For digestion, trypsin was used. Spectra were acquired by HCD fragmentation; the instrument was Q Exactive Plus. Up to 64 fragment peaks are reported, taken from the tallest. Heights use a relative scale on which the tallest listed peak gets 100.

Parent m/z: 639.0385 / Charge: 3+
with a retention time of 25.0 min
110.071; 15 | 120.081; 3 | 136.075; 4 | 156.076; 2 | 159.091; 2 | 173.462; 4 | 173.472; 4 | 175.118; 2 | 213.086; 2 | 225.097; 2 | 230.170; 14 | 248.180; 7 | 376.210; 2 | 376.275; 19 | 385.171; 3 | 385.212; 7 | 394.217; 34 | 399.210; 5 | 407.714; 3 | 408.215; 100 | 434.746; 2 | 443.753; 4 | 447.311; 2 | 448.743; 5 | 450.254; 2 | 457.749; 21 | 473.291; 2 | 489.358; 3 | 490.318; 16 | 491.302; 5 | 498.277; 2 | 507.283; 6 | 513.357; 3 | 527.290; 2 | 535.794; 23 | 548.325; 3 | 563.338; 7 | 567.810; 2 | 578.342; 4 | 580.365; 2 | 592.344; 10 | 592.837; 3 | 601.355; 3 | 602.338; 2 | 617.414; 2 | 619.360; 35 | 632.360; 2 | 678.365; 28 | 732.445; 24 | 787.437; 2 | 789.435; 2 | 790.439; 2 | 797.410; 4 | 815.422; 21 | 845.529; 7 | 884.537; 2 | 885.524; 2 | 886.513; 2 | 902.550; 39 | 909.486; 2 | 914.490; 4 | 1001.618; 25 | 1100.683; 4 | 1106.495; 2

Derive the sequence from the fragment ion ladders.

A precursor at m/z 639.0385 with charge 3+ means a neutral mass of 1914.094 Da.

Reading the y ions from the C-terminus, with water plus a proton (19.018) as the start:
y1 376.275: +357.257 = K(+229.16)
y2 490.318: +114.043 = N
y3 619.360: +129.042 = E
y4 732.445: +113.085 = L/I
y5 845.529: +113.084 = L/I
y6 902.550: +57.021 = G
y7 1001.618: +99.068 = V
y8 1100.683: +99.065 = V
Going from the last y ion to the whole peptide (MH+): 814.42 = an unassigned stretch

b series, N-terminal residue first, counted from a proton (1.007):
b2 450.254: +449.247 = a gap that fits G + Y, after taking off the terminal +229.16 (order open)
b3 563.338: +113.084 = L/I
b4 678.365: +115.027 = perhaps D
b5 815.422: +137.057 = H
b6 914.490: +99.068 = V

The steps fix [gap 449.247]L[gap 115.027]HVVGLLENK(+229.16), where a mass stands for residues that they leave open. L is written for L/I.

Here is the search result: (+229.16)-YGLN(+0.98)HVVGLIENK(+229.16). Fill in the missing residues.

- (+229.16)-YG: calculated 449.248, observed 449.247
- N(+0.98): calculated 115.027, observed 115.027
The peptide's calculated mass is 1914.098 Da.

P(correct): 0.99
Fragment matches: {"y1": 376.28, "y2": 490.32, "y3": 619.36, "y4": 732.45, "y5": 845.53, "y6": 902.55, "y7": 1001.62, "y8": 1100.68, "b2": 450.25, "b3": 563.34, "b4": 678.37, "b5": 815.42, "b5²⁺": 408.22, "b6": 914.49, "b6²⁺": 457.75, "b7²⁺": 507.28, "b8²⁺": 535.79, "y2-NH3": 473.29, "y3-H2O": 601.36, "y3-NH3": 602.34, "y6-H2O": 884.54, "y6-NH3": 885.52, "b5-H2O": 797.41, "b5-H2O²⁺": 399.21, "b6-H2O²⁺": 448.74, "b7-H2O²⁺": 498.28, "immonium H": 110.07, "immonium Y": 136.08, "whole tag": 230.17}